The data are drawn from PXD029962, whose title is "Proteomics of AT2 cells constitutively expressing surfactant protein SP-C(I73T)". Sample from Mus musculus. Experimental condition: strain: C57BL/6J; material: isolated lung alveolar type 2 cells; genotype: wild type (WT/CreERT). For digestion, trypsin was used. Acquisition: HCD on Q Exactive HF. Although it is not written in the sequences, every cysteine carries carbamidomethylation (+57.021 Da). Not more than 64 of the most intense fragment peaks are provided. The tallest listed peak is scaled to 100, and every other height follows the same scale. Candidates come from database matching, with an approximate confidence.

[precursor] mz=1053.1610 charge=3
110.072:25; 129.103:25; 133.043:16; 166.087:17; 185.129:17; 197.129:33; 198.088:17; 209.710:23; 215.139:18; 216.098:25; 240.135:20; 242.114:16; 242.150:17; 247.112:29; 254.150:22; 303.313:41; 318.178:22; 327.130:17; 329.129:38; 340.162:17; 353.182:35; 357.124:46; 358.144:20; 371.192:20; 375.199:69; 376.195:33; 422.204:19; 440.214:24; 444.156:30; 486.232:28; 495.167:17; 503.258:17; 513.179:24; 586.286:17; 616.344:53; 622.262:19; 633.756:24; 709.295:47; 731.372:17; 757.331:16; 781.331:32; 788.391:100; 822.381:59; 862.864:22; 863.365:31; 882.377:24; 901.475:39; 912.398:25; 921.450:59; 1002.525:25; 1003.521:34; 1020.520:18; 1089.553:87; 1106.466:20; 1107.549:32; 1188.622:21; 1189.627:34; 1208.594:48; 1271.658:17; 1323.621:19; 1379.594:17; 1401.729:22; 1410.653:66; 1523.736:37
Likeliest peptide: CN[Ammonia-loss]VSSLHTSHCLASGEVM[Oxidation]VSTLGDLQGNGK [0.40]
Observed mass: 3156.461 Da
Peak assignments: 110.072 = imm H, 129.103 = y_1-H2O, 133.043 = a_1, 185.129 = internal-LA, 197.129 = internal-TL-H2O, 198.088 = internal-ASG-H2O, 215.139 = internal-TL, 216.098 = internal-ASG, 242.150 = internal-LQ, 247.112 = internal-VM[Oxidation], 318.178 = y_3, 329.129 = a_3, 357.124 = b_3, 375.199 = y_4, 444.156 = b_4, 486.232 = y_5-NH3, 503.258 = y_5, 513.179 = b_5-H2O, 616.344 = y_6, 633.756 = b_11^2, 731.372 = y_7, 781.331 = b_7, 788.391 = y_8, 882.377 = b_8, 901.475 = y_9, 1002.525 = y_10, 1089.553 = y_11, 1106.466 = b_10, 1188.622 = y_12, 1271.658 = y_13-CH4SO, 1379.594 = b_12